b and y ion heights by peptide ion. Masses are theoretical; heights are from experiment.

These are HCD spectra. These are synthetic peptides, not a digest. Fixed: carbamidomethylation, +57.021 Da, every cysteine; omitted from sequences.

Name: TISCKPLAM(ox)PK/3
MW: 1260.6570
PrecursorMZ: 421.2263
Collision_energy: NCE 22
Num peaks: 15
147.11 1 y1
215.14 9 b2
244.17 1 y2
295.65 1 b5²⁺
302.17 1 b3
336.69 2 y6²⁺
391.20 1 y3
400.74 2 y7²⁺
462.24 1 y4
480.75 2 y8²⁺
524.27 100 y9²⁺
580.81 6 y10²⁺
590.30 1 b5
672.37 11 y6
800.47 2 y7

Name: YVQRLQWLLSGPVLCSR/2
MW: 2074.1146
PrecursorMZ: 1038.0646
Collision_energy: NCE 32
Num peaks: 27
175.12 100 y1
262.15 28 y2
263.14 20 b2
391.20 24 b3
422.18 19 y3
535.27 26 y4
547.30 42 b4
644.36 11 b10²⁺
660.38 17 b5
731.39 23 y6
788.41 79 y7
842.97 18 y14²⁺
875.44 93 y8
907.00 11 y15²⁺
907.49 15 b15²⁺
974.52 46 b7
988.52 84 y9
1087.60 46 b8
1101.61 54 y10
1200.69 46 b9
1287.69 94 y11
1344.74 31 b11
1415.75 53 y12
1528.83 49 y13
1540.86 26 b13
1653.95 19 b14
1901.01 12 b16

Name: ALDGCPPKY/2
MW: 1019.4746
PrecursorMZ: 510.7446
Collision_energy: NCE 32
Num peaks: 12
182.08 25 y1
185.13 24 b2
300.16 3 b3
310.18 11 y2
357.18 2 b4
407.23 11 y3
475.23 3 y8²⁺
504.28 100 y4
664.31 5 y5
721.33 19 y6
836.36 87 y7
949.44 5 y8

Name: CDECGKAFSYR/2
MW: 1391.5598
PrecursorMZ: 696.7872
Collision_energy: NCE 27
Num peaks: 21
175.12 20 y1
276.06 43 b2
338.18 14 y2
405.11 52 b3
425.21 34 y3
494.74 40 y8²⁺
559.26 98 y9²⁺
565.14 13 b4
572.28 47 y4
616.77 33 y10²⁺
622.16 4 b5
643.32 100 y5
750.25 11 b6
771.41 22 y6
821.29 18 b7
828.44 84 y7
968.36 15 b8
988.47 66 y8
1055.39 5 b9
1117.51 41 y9
1232.54 6 y10

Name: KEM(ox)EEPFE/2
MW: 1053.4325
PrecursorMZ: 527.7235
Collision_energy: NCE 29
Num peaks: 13
148.06 96 y1
258.14 2 b2
295.13 23 y2
332.14 13 b5²⁺
380.66 15 b6²⁺
392.18 42 y3
405.18 4 b3
521.22 1 y4
534.22 8 b4
650.27 1 y5
663.27 100 b5
760.32 19 b6
907.39 38 b7

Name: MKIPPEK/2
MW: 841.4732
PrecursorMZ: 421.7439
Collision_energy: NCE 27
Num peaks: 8
147.11 20 y1
260.14 23 b2
276.16 1 y2
356.22 9 y6²⁺
373.23 29 b3
470.26 100 y4
583.34 46 y5
711.44 12 y6

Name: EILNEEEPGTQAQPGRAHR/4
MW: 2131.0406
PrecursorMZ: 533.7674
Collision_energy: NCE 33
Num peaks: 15
175.12 18 y1
243.13 11 b2
347.20 8 y6²⁺
411.23 5 y7²⁺
425.89 64 y12³⁺
446.75 24 y8²⁺
470.26 4 b4
510.78 25 y9²⁺
561.30 26 y10²⁺
589.81 51 y11²⁺
599.30 9 b5
638.34 100 y12²⁺
702.86 8 y13²⁺
728.35 7 b6
857.39 3 b7

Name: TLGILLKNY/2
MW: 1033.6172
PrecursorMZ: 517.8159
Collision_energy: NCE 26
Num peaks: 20
182.08 13 y1
215.14 77 b2
272.16 42 b3
296.12 10 y2
325.70 1 y5²⁺
382.24 1 y6²⁺
385.24 21 b4
410.75 1 y7²⁺
424.22 26 y3
427.28 1 b8²⁺
467.29 5 y8²⁺
498.33 9 b5
537.30 27 y4
611.41 4 b6
650.39 48 y5
739.51 3 b7
763.47 7 y6
820.49 100 y7
853.55 8 b8
933.58 2 y8

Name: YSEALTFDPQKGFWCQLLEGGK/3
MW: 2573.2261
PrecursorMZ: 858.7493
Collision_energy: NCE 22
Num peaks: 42
147.11 2 y1
204.13 2 y2
251.10 29 b2
261.16 14 y3
380.15 18 b3
390.20 10 y4
451.18 42 b4
452.73 5 y8²⁺
503.28 8 y5
545.77 11 y9²⁺
564.27 30 b5
616.37 6 y6
619.31 4 y10²⁺
647.82 2 y11²⁺
665.31 13 b6
669.32 5 b12²⁺
711.86 5 y12²⁺
742.86 5 b13²⁺
744.43 7 y7
775.89 1 y13²⁺
812.38 5 b7
824.42 61 y14²⁺
835.90 6 b14²⁺
881.93 37 y15²⁺
904.46 17 y8
915.91 2 b15²⁺
927.41 8 b8
955.47 49 y16²⁺
979.94 2 b16²⁺
1005.99 100 y17²⁺
1036.48 3 b17²⁺
1062.53 39 y18²⁺
1090.54 12 y9
1093.02 3 b18²⁺
1098.05 25 y19²⁺
1162.57 18 y20²⁺
1206.09 12 y21²⁺
1237.60 2 y10
1294.62 4 y11
1337.64 2 b12
1422.72 1 y12
1484.71 3 b13

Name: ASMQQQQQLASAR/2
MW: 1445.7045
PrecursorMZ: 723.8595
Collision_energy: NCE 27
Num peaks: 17
159.08 31 b2
175.12 31 y1
246.16 16 y2
333.19 80 y3
404.23 100 y4
418.18 26 b4
517.31 64 y5
546.23 28 b5
579.30 19 y10²⁺
644.82 22 y11²⁺
674.29 25 b6
773.43 86 y7
802.35 22 b7
901.48 100 y8
930.41 17 b8
1029.54 77 y9
1157.60 20 y10